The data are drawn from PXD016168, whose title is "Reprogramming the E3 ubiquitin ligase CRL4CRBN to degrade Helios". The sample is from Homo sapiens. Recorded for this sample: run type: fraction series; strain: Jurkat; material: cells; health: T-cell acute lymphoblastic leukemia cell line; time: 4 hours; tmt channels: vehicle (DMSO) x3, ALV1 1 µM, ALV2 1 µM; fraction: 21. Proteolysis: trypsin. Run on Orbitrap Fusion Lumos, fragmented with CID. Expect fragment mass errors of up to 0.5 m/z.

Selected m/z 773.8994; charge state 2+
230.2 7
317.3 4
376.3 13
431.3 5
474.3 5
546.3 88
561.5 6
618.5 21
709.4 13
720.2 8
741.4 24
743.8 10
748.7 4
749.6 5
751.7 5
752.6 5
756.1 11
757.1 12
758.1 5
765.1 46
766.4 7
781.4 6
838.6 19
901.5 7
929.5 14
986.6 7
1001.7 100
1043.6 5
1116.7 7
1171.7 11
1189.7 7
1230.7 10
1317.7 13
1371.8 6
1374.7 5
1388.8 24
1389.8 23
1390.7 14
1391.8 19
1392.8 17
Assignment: (+229.16)-SNDYGYGGQK(+229.16) (0.99)
Elemental formula: C62[13C]8H105N15[15N]2O22
Intensity explained: 62%
Cleavages seen: 9 of 9
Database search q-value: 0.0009
Protein match: Far upstream element-binding protein 1 (FUBP1, Q96AE4)
Residues: 55-64
Species: Homo sapiens
Precursor neutral mass: 1545.784 Da
Specificity: one end was not made by the enzyme
Interpreted peaks: y1 +K(+229.16) at 376.3, y3 +GQ at 561.5, y4 +G at 618.5, y5 +Y at 781.4, y6 +G at 838.6, y7 +Y at 1001.7, y8 +D at 1116.7, y9 +N at 1230.7, b1 +(+229.16)-S at 317.3, b2 +N at 431.3, b3 +D at 546.3, b4 +Y at 709.4, b6 +GY at 929.5, b7 +G at 986.6, b8 +G at 1043.6, b9 +Q at 1171.7, a6 at 901.5, prec-H2O^2 at 765.1